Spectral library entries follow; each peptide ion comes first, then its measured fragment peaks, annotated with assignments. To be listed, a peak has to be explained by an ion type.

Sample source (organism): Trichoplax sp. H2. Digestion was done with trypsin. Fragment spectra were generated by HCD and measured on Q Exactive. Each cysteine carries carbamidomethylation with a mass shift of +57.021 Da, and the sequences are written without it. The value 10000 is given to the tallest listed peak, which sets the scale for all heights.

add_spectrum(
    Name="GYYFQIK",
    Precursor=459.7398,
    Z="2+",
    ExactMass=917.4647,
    mz=np.array([86.097, 136.076, 193.097, 120.081, 101.071, 129.102, 84.081, 84.045, 147.113, 130.086, 260.196, 439.199, 535.324, 276.135, 698.387, 221.091, 388.257, 371.231, 370.245, 268.166]),
    h=np.array([10000, 8604, 5562, 3235, 2023, 2002, 1968, 1626, 1611, 1111, 1040, 875, 696, 588, 520, 289, 265, 239, 224, 145]),
    ion=["immonium L/I", "immonium Y", "a2", "immonium F", "immonium Q", "y1-H2O", "immonium K-NH3", "immonium Q-NH3", "y1", "y1-NH3", "y2", "YFQ internal", "y4", "FQ internal", "y5", "b2", "y3", "y3-NH3", "y3-H2O", "y4++"]
)
How sure: 95%

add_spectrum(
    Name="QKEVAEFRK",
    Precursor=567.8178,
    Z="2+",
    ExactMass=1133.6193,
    mz=np.array([129.102, 84.081, 559.306, 239.150, 650.363, 240.134, 558.812, 878.471, 749.428, 450.281, 147.113, 369.178, 579.327, 494.766, 130.087, 468.245, 84.045, 386.202, 102.055, 860.456, 101.071, 171.113, 667.335, 368.193, 129.112, 257.161]),
    h=np.array([10000, 5654, 5083, 3813, 3513, 3354, 3010, 2991, 2703, 1587, 1564, 1503, 1390, 1249, 1116, 914, 732, 707, 682, 614, 599, 562, 267, 243, 235, 208]),
    ion=["y1-H2O", "immonium K-NH3", "prec-NH3++", "b2-H2O", "y5", "b2-NH3", "prec-H2O++", "y7", "y6", "y3", "y1", "b3-NH3", "y4", "b8++", "y1-NH3", "b4-NH3", "immonium E-H2O", "b3", "immonium E", "y7-H2O", "a1", "VA internal", "b6-H2O", "b3-H2O", "immonium R", "b2"]
)
How sure: 99%

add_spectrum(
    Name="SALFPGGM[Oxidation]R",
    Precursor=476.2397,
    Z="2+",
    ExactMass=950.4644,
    mz=np.array([86.097, 469.250, 533.249, 272.160, 70.066, 120.081, 159.076, 267.128, 233.164, 131.081, 175.119, 616.321, 680.312, 261.158, 258.156, 729.407]),
    h=np.array([10000, 3508, 3508, 2788, 1904, 1892, 1754, 1697, 1669, 1127, 865, 401, 366, 356, 183, 160]),
    ion=["immonium L/I", "y5-CH4SO", "y5", "b3", "immonium P", "immonium F", "b2", "y5++", "LF-CO internal", "a2", "y1", "y6-CH4SO", "y6", "LF internal", "y2-CH4SO", "y7-CH4SO"]
)
How sure: 90%

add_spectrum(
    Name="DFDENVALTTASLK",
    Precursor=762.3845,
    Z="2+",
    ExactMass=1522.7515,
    mz=np.array([804.481, 235.107, 263.102, 620.362, 733.447, 120.081, 378.129, 245.076, 903.548, 359.120, 1017.594, 347.229, 1261.666, 519.317, 147.113, 129.102, 507.171, 720.280, 604.187, 418.266, 260.196, 360.118, 217.082, 621.212, 244.092, 214.118, 341.108, 392.146, 786.466, 130.086, 185.128, 171.113, 715.430, 343.161, 325.150, 226.082, 506.186, 1244.639, 201.122, 774.288]),
    h=np.array([10000, 9531, 3918, 3542, 3274, 3013, 2773, 2377, 2159, 2079, 2076, 1815, 1534, 1322, 1160, 1138, 1052, 1048, 1007, 973, 946, 787, 743, 728, 709, 349, 339, 328, 324, 319, 297, 292, 287, 285, 264, 216, 211, 205, 203, 203]),
    ion=["y8", "a2", "b2", "y6", "y7", "immonium F", "b3", "DE internal", "y9", "DEN internal", "y10", "y3", "y12", "y5", "y1", "y1-H2O", "b4", "b6", "b5-NH3", "y4", "y2", "b3-H2O", "DE-CO internal", "b5", "EN internal", "NV internal", "DEN-H2O internal", "FDE internal", "y8-H2O", "y1-NH3", "AL internal", "VA internal", "y7-H2O", "ENV internal", "ENV-H2O internal", "EN-H2O internal", "FDEN internal", "y12-NH3", "SL internal", "b7-NH3"]
)
How sure: 99%

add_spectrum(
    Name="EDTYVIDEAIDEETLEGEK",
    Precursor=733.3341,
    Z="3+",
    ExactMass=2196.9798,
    mz=np.array([136.076, 245.076, 1049.462, 333.177, 147.113, 129.102, 676.344, 934.425, 805.384, 217.082, 102.055, 462.220, 1162.545, 429.198, 300.155, 328.111, 608.249, 491.177, 130.087, 475.162]),
    h=np.array([10000, 4509, 4153, 2712, 2581, 2559, 2517, 2468, 2130, 2123, 1210, 968, 943, 918, 878, 729, 721, 673, 658, 631]),
    ion=["immonium Y", "b2", "y9", "y3", "y1", "y1-H2O", "y6", "y8", "y7", "a2", "a1", "y4", "y10", "IDEA internal", "AID internal", "b3-H2O", "b5", "b4-H2O", "y1-NH3", "DEET internal"]
)
How sure: 99%